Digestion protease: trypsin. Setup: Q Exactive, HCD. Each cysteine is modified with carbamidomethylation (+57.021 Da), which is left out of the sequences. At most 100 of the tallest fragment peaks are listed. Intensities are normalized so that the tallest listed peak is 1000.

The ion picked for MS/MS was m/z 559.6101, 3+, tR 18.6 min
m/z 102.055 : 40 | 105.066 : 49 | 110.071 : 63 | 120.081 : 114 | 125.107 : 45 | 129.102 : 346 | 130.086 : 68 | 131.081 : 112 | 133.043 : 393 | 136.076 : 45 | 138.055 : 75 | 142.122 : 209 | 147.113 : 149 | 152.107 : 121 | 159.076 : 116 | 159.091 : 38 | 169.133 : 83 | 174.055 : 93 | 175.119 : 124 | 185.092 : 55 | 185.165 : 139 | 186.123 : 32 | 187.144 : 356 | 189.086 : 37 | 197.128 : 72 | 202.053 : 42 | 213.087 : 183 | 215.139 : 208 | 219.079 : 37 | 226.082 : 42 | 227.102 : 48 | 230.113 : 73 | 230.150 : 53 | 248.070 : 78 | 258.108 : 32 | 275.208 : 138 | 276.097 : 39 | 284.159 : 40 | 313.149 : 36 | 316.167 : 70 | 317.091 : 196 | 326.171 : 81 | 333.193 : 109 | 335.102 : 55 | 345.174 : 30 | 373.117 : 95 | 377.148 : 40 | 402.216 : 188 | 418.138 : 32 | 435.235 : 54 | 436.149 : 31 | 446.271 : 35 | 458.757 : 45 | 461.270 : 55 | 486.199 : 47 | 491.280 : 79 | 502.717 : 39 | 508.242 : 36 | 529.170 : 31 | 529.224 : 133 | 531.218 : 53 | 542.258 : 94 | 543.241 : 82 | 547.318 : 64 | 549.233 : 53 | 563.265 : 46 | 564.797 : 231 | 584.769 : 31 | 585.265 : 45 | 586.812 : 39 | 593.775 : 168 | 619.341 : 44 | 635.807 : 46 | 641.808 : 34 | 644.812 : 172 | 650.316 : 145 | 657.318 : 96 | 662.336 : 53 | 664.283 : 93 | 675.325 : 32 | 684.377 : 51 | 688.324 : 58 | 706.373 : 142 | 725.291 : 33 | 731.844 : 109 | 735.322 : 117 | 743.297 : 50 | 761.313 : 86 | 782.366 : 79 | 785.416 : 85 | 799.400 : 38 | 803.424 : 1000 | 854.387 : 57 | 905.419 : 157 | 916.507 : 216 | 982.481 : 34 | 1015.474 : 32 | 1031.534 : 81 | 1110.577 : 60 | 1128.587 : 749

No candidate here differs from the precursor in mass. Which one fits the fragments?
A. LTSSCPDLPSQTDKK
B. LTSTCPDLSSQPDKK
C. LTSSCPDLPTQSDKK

LTSSCPDLPSQTDKK (A). Looking at matched b and y ions, we get 19 for A, 6 for B and 17 for C.

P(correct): 99%
Labelled peaks:
129.10	y1-H2O
130.09	y1-NH3
133.04	imm C(cam)
147.11	y1
185.09	internal-PS
187.14	a2
189.09	internal-TS
197.13	b2-H2O
213.09	internal-PD
215.14	b2
248.07	internal-SC
275.21	y2
284.16	b3-H2O
313.15	internal-PSQ
317.09	internal-SSC-H2O
326.17	internal-PDL
335.10	internal-SSC
345.17	y6-NH3²⁺
373.12	internal-CPD
402.22	y7²⁺
436.15	internal-TSSC
458.76	y8²⁺
486.20	internal-CPDL
491.28	y4
529.22	internal-PSQTD
531.22	b5-H2O
549.23	b5
564.80	y10²⁺
619.34	y5
635.81	y11-H2O²⁺
644.81	y11²⁺
657.32	internal-PSQTDK
688.32	y12²⁺
706.37	y6
731.84	y13²⁺
743.30	b7-H2O
761.31	b7
782.37	y14²⁺
785.42	y7-H2O
803.42	y7
916.51	y8
1031.53	y9
1110.58	y10-H2O
1128.59	y10
Looks chimeric with: SAAM[+15.9949]LGNSEDHTALSR/3 at m/z 559.26, with b2 159.08, y1 175.12, b3 230.11, b4 377.15, y4 446.27, y5 547.32, y6 684.38, y7 799.40, y9 1015.47